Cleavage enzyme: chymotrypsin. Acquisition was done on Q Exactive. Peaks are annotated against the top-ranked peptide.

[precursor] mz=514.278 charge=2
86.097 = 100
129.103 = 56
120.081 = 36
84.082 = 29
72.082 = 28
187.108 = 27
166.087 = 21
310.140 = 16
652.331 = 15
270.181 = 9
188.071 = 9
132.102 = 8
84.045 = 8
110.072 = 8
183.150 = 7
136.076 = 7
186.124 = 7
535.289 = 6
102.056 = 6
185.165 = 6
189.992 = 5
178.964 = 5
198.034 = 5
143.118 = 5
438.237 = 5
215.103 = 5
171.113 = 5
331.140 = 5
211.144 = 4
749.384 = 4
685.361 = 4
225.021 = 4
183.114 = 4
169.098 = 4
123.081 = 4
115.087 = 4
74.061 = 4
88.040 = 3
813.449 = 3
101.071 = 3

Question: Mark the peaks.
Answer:
mz,ion
166.087,y1+
685.361,y6+
813.449,y7+
215.103,b2+
652.331,b6+
749.384,b7+
88.040,a1+
187.108,a2+
183.150,PL-CO internal
211.144,PL internal
310.140,PPD internal
438.237,KPPD internal
72.082,imm. V
84.082,imm. K-NH3
86.097,imm. L/I
120.081,imm. F

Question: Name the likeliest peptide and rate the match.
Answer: DVKPPDPLF
How sure: 0.99

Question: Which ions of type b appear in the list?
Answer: b2, b6 and b7.